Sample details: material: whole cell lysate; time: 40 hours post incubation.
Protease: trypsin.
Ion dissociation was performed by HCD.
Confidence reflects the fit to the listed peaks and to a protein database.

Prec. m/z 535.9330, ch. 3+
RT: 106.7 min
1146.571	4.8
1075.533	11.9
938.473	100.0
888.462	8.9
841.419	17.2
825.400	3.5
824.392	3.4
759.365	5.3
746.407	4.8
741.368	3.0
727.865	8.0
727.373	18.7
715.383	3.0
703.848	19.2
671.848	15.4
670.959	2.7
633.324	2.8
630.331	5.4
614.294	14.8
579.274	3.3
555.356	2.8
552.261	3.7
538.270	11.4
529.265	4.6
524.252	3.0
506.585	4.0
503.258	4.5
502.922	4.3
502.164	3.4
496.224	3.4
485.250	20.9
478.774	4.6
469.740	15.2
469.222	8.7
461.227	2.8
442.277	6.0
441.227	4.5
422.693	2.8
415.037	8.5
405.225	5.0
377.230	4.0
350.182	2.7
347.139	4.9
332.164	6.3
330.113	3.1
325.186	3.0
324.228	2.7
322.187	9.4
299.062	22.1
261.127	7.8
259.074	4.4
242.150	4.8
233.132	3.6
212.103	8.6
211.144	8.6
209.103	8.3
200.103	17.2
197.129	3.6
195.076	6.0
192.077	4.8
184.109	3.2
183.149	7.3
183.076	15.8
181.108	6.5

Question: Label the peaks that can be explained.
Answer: y(2) at 322.187 | y(3) at 485.250 | y(4) at 614.294 | y(5) at 727.373 | y(6) at 841.419 | y(7) at 938.473 | y(7)(2+) at 469.740 | y(8) at 1075.533 | y(8)(2+) at 538.270 | y(9) at 1146.571 | y(10)(2+) at 630.331 | y(11)(2+) at 703.848 | b(2) at 200.103 | b(3) at 347.139 | y(6)-NH3 at 824.392 | y(7)-NH3(2+) at 461.227 | y(8)-H2O(2+) at 529.265 | y(11)-CH4SO(2+) at 671.848 | y(12)-NH3(2+) at 759.365 | b(2)-NH3 at 183.076 | b(3)-NH3 at 330.113 | internal AH-CO at 181.108 | internal PN-CO at 184.109 | internal AH at 209.103 | internal PN at 212.103 | internal M[+15.9949]L-CO at 233.132 | internal M[+15.9949]L at 261.127 | internal PNL at 325.186 | internal M[+15.9949]LA at 332.164 | internal M[+15.9949]LAH at 469.222 | y(6)-NH3 isotope at 825.400

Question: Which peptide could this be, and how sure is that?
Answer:
- AQM[+15.9949]LAHPNLEYFR (prob. 0.99)

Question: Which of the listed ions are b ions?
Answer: b2 and b3.

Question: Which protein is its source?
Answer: Chaperone protein HtpG (htpG, Q8KE61), residues 437 to 449.

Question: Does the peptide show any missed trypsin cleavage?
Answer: Missed sites: 0.

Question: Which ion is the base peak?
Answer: The identity of the m/z 938.473 peak is y(7): the last 7 residues (PNLEYFR), charge 1+.